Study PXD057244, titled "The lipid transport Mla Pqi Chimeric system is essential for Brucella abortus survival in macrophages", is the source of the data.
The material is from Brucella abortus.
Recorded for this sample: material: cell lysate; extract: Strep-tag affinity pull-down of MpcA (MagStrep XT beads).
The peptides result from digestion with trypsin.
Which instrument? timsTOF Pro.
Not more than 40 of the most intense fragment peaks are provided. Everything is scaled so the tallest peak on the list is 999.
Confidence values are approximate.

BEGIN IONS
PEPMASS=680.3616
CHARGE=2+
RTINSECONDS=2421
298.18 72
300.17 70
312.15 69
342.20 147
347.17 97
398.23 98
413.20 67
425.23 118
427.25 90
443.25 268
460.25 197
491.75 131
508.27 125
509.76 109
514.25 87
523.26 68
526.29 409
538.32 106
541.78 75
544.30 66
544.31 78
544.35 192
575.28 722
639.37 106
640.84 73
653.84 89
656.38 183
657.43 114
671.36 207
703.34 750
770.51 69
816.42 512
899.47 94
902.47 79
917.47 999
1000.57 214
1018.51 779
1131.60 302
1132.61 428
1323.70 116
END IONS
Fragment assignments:
b3 342.20
y3 347.17
b4-18 425.23
b4 443.25
y4 460.25
y9(2+) 509.76
b5-18 526.29
b5 544.30
y5 575.28
b6-18 639.37
p-18(2+) 671.36
y6 703.34
y7 816.42
y8-18 899.47
y8 917.47
y9 1018.51
y10 1131.60
Suggested sequence: LDLTTLQDLN[Deamidated]GR, probability 90%
Mass error: +3.3 ppm; Intensity explained: 69%; Cleavages seen: 8 of 11; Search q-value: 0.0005; Protein: ABC transporter, periplasmic substrate-binding protein, hypothetical (BruAb1_0220, Q57FF5); Neutral mass: 1358.709 Da; Order taken from the database: L1-D2, N10-R12